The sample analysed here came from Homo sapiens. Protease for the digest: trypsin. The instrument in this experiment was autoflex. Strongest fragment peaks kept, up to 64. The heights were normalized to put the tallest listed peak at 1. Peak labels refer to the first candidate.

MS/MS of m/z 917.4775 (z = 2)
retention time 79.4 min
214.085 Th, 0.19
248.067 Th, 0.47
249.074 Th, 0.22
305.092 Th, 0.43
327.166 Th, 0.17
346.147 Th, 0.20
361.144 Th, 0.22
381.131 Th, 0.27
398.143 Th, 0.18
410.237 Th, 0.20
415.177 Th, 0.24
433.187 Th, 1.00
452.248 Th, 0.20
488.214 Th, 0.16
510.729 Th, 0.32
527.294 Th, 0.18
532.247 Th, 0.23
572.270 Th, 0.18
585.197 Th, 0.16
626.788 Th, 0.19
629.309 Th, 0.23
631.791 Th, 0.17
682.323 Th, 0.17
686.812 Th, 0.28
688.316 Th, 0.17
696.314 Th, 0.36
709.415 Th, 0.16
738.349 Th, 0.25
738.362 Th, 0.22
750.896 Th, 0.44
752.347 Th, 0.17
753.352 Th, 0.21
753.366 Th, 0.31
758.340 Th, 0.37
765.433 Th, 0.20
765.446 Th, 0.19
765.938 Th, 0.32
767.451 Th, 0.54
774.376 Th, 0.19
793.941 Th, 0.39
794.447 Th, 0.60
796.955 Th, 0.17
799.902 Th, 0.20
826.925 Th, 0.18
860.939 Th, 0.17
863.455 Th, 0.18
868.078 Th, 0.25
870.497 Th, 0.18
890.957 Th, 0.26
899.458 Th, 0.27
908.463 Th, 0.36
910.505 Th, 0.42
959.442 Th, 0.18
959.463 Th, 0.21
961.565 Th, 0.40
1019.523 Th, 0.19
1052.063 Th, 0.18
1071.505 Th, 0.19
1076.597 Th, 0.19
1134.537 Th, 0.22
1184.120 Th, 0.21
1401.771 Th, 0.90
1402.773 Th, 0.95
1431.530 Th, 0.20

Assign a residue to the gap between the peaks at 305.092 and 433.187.
A difference of 128.095 is observed; it matches lysine (K), residue mass 128.095.

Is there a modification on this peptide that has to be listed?
Yes. To be listed: carbamidomethylation on C2.

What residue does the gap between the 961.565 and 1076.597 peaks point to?
Gap: 115.032 | Match: aspartate (D) | Residue mass: 115.027

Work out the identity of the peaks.
ion	m/z
y8	961.565
y9 +D	1076.597
y12 +PVE	1401.771
y13++ +K	765.433
y14++ +G	793.941
b2 +SC(cam)	248.067
b3 +G	305.092
b4 +K	433.187
b6 +PV	629.309
b7 +E	758.340
b9++ +DF	510.729
b13++	752.347
b4-H2O	415.177
b12-H2O++	686.812
b14-H2O++	799.902
precursor-H2O++	908.463
y13++ isotope	765.938
y14++ isotope	794.447
y12 isotope	1402.773

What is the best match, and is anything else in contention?
1. SC(cam)GKPVEDFIQELLAK (99%)

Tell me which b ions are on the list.
b2, b3, b4, b6, b7, b9 and b13.

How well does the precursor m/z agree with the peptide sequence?
The error is +3.4 ppm relative to the theoretical m/z of 917.4744.